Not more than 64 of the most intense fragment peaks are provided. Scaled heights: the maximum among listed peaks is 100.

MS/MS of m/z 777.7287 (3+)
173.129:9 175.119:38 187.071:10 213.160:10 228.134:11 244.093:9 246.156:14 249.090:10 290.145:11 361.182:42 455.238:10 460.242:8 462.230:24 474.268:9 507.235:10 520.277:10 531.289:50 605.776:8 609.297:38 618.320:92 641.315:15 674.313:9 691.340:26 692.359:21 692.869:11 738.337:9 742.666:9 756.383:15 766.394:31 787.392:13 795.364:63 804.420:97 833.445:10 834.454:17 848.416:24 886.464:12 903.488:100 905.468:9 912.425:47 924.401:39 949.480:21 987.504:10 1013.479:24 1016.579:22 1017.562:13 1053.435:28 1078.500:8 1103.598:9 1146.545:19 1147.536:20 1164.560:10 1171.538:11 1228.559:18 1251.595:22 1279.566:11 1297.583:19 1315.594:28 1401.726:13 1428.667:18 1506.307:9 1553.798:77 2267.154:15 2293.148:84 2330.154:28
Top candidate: KDLYGNIVLSGGTTM(ox)FSGIADR, probability 0.99
Modified residues: oxidation on M15; Calculated monoisotopic mass: 2330.1576 Da; Precursor mass error: +2.8 ppm; Matched intensity: 54%; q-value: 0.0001
Identified fragments:
y1: 175.119
int. AD: 187.071
int. IV: 213.160
int. NI: 228.134
int. TM(ox): 249.090
y2: 290.145
y3: 361.182
y4: 474.268
y9(2+): 507.235
b4: 520.277
y5: 531.289
y12-18(2+): 605.776
y6: 618.320
b6-17: 674.313
b6: 691.340
b7-17: 787.392
b7: 804.420
b16-18(2+): 848.416
b8-17: 886.464
b8: 903.488
y8: 912.425
y9: 1013.479
b9: 1016.579
b10: 1103.598
y12-64: 1164.560
y11: 1171.538
y12: 1228.559
y13-64: 1251.595
y13-18: 1297.583
y13: 1315.594
b14-18: 1401.726
y14: 1428.667

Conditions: The sample was obtained from Arabidopsis thaliana. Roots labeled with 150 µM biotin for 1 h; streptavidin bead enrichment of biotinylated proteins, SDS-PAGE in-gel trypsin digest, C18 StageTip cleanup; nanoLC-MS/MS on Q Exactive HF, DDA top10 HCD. Sample conditions: strain: Col-0; material: root; treatment: biotin 150 µM, 1 h; extract: streptavidin pull-down of biotinylated proteins. The sample was digested using trypsin. Instrument = Q Exactive HF. Fragment peaks have been charge-reduced to 1+ wherever their charge could be determined.